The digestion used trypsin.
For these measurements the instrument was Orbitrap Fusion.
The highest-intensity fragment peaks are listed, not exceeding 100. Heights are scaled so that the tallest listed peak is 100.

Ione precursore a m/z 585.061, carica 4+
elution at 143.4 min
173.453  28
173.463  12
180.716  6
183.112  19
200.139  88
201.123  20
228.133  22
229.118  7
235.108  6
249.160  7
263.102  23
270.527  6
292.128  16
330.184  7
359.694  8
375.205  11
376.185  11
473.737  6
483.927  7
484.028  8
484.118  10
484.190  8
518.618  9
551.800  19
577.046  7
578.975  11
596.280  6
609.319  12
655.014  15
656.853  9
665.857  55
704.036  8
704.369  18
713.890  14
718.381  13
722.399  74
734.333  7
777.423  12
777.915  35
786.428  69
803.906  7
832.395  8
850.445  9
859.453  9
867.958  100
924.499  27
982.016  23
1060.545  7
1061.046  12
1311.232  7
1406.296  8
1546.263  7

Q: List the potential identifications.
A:
1. NLFDIYQIIDRLDSNDRVK (99%)

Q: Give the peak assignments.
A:
718.38  y6
359.69  y6 2+
551.80  y9 2+
609.32  y10 2+
665.86  y11 2+
722.40  y12 2+
786.43  y13 2+
867.96  y14 2+
578.98  y14 3+
924.50  y15 2+
982.02  y16 2+
655.01  y16 3+
704.04  y17 3+
228.13  b2
375.21  b3
656.85  y11-H2O 2+
713.89  y12-NH3 2+
777.42  y13-H2O 2+
777.92  y13-NH3 2+
859.45  y14-NH3 2+
200.14  a2
201.12  DI-CO internal
229.12  DI internal
235.11  FD-CO internal
263.10  FD internal
292.13  YQ internal
376.19  LFD internal
704.37  y17 3+ M+1

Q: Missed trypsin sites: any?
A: Number missed: 2, directly after R11 and R17.

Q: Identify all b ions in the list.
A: b2 and b3.

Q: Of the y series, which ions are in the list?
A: y6, y9, y10, y11, y12, y13, y14, y15, y16 and y17.

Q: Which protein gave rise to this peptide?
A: Pyridinium-3,5-bisthiocarboxylic acid mononucleotide nickel insertion protein (larC, A0ABV1D5Z2, Enterocloster hominis), residues 221 to 239.